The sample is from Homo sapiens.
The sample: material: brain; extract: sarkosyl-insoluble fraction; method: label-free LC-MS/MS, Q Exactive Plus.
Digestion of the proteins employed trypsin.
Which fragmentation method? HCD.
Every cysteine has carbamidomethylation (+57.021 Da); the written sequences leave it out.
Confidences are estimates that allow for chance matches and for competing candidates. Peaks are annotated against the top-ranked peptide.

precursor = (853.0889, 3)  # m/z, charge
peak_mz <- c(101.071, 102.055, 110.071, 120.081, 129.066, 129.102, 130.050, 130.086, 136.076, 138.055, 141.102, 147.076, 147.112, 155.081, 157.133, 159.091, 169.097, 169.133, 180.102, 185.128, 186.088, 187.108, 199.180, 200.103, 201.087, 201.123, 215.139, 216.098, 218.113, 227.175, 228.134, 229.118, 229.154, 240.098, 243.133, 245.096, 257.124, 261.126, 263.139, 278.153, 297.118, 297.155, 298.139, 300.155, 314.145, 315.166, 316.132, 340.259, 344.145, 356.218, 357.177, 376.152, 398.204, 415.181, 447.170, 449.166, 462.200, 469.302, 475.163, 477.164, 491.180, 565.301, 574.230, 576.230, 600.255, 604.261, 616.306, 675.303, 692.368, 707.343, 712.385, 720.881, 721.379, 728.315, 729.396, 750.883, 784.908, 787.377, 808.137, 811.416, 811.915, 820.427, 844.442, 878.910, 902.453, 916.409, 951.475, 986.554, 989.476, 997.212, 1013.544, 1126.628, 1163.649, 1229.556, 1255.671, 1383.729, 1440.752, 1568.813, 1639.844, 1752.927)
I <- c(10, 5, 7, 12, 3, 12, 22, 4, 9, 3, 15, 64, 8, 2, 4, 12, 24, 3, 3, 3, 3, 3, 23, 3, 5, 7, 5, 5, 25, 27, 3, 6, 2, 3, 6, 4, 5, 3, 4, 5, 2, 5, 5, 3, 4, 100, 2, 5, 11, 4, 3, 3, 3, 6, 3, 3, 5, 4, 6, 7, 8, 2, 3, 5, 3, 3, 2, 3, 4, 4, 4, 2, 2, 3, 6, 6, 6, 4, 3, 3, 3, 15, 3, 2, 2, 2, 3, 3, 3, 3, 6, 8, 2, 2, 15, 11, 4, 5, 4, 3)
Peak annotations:
* 147.076 = y1+
* 218.113 = y2+
* 315.166 = y3+
* 462.200 = y4+
* 227.175 = b2+
* 340.259 = b3+
* 469.302 = b4+
* 1013.544 = b8+
* 1126.628 = b9+
* 1255.671 = b10+
* 1383.729 = b11+
* 692.368 = b11++
* 1440.752 = b12+
* 720.881 = b12++
* 1568.813 = b13+
* 784.908 = b13++
* 1639.844 = b14+
* 820.427 = b14++
* 1752.927 = b15+
* 129.066 = y1-H2O+
* 130.050 = y1-NH3+
* 200.103 = y2-H2O+
* 201.087 = y2-NH3+
* 297.155 = y3-H2O+
* 298.139 = y3-NH3+
* 398.204 = y4-CH4SO+
* 811.416 = b14-H2O++
* 811.915 = b14-NH3++
* 199.180 = a2+
* 141.102 = PA-CO internal
* 157.133 = AI-CO internal
* 169.097 = PA internal
* 185.128 = AI internal
* 186.088 = QG internal
* 201.123 = ID-CO internal
* 215.139 = IE-CO internal
* 229.118 = ID internal
* 243.133 = IE internal
* 245.096 = M[Oxidation]P internal
* 257.124 = GQA internal
* 261.126 = LM[Oxidation] internal
* 300.155 = AID internal
* 314.145 = QGQ internal
* 316.132 = M[Oxidation]PA internal
* 344.145 = IDD internal
* 356.218 = LIE internal
* 376.152 = DLM[Oxidation] internal
* 415.181 = AIDD internal
* 491.180 = DDLM[Oxidation] internal
* 101.071 = immonium Q
* 102.055 = immonium E
* 721.379 = b12++ iso1
Candidates, best first:
  LLIEMEQRLEQGQAIDDLM[Oxidation]PAQ - confident, 99%
Monoisotopic mass: 2556.2564 Da
Precursor mass error: -4.5 ppm
Backbone bonds with an ion: 15 of 21
Protein's organism: Homo sapiens
Neutral mass: 2556.245 Da
Stretches of unproven order: M5-R8, D16-L18